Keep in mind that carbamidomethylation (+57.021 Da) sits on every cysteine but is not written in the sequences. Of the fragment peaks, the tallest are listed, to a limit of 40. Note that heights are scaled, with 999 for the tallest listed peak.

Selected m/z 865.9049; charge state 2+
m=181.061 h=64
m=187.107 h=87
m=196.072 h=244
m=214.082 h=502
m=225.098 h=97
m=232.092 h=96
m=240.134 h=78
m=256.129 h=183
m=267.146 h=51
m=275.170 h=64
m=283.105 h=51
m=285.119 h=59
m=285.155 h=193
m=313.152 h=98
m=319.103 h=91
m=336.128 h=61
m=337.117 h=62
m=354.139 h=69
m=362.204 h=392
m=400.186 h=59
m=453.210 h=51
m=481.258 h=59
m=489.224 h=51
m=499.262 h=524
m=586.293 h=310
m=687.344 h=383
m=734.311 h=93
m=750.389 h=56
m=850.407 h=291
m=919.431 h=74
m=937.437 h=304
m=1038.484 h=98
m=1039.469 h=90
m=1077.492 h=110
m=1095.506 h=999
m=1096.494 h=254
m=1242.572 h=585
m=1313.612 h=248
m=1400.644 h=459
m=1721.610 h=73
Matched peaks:
* 187.107 = int(SV)
* 214.082 = b3-H2O
* 225.098 = int(SH)
* 232.092 = b3
* 275.170 = y3
* 313.152 = b4-H2O
* 362.204 = y4
* 400.186 = b5-H2O
* 481.258 = y5-H2O
* 489.224 = b6
* 499.262 = y5
* 586.293 = y6
* 687.344 = y7
* 850.407 = y8
* 919.431 = y9-H2O
* 937.437 = y9
* 1038.484 = y10
* 1077.492 = y11-H2O
* 1095.506 = y11
* 1242.572 = y12
* 1313.612 = y13
* 1400.644 = y14
Possible sequences:
1. GSSVSAFGTSYTSHSGAK - 99%
Chemical formula: C73H111N21O28
Error: +2.6 ppm
Share of listed intensity explained: 76%
Bonds covered: 13 of 17
From protein: Uncharacterized protein (LMXM_22_0730, E9AVQ7)
Protein positions: 86-103
Protein's organism: Leishmania mexicana
Order not shown by the fragments: G1-S3, G16-K18

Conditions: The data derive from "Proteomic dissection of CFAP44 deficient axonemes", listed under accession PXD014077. Sampled organism(s): Leishmania mexicana MHOM/GT/2001/U1103. Digestion: trypsin. Instrument: Q Exactive; fragmentation: HCD.